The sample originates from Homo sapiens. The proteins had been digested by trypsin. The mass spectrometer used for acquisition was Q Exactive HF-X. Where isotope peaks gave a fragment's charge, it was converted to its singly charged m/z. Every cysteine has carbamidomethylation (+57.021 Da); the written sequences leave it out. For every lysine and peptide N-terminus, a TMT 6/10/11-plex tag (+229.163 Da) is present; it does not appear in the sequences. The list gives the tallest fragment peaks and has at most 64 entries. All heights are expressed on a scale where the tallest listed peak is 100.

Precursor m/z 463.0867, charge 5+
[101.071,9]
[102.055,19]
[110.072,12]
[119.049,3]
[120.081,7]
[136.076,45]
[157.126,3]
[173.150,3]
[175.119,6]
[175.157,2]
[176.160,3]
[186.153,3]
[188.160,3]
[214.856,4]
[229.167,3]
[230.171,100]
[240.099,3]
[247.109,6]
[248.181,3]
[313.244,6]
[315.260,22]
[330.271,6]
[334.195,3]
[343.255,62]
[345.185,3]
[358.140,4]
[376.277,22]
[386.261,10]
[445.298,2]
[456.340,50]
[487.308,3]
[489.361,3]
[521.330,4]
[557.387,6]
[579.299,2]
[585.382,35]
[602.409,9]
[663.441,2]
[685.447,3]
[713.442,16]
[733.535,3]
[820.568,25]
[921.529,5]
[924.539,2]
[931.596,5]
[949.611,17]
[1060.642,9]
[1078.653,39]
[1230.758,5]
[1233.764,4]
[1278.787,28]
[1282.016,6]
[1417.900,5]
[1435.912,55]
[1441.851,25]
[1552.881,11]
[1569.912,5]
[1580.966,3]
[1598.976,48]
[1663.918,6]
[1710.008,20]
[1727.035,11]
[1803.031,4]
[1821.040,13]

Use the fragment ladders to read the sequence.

Precursor m/z 463.0867 at 5+ works out to 2310.397 Da neutral mass.

Series: y; read from: C-terminus; start: water plus a proton (19.018):
y1 376.277: +357.259 = K(+229.16)
y2 733.535: +357.258 = K(+229.16)
y3 820.568: +87.033 = S
y4 949.611: +129.043 = E
y5 1078.653: +129.042 = E
y6 1435.912: +357.259 = K(+229.16)
y7 1598.976: +163.064 = Y
y8 1727.035: +128.059 = Q
Gap between the last y ion and the whole peptide (MH+): 584.37 = residues left unassigned

b ladder from the N-terminus, baseline proton = 1.007:
b1 343.255: +342.248 = L/I with the terminal +229.16
b2 456.340: +113.085 = L/I
b3 585.382: +129.042 = E
b4 713.442: +128.060 = Q
b6 1233.764: +520.322 = a gap that fits K(+229.16) + Y (order open)

It matches LLEQYKEESKK, which is 2310.397 Da by calculation. The mass differences alone cannot distinguish L from I.

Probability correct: 0.99
Annotation: 230.17 = intact tag, 343.26 = b1, 1435.91 = y6, 456.34 = b2, 1598.98 = y7, 136.08 = imm. Y, 1078.65 = y5, 585.38 = b3, 820.57 = y3, 376.28 = y1, 315.26 = a1, 1710.01 = y8-NH3, 102.06 = imm. E, 949.61 = y4, 713.44 = b4, 1727.04 = y8, 1060.64 = y5-H2O, 101.07 = imm. Q, 557.39 = a3, 931.60 = y4-H2O, 1417.90 = y6-H2O, 521.33 = internal-YK, 1233.76 = b6, 1580.97 = y7-H2O, 733.54 = y2, 685.45 = a4, 487.31 = internal-KE, 445.30 = internal-SK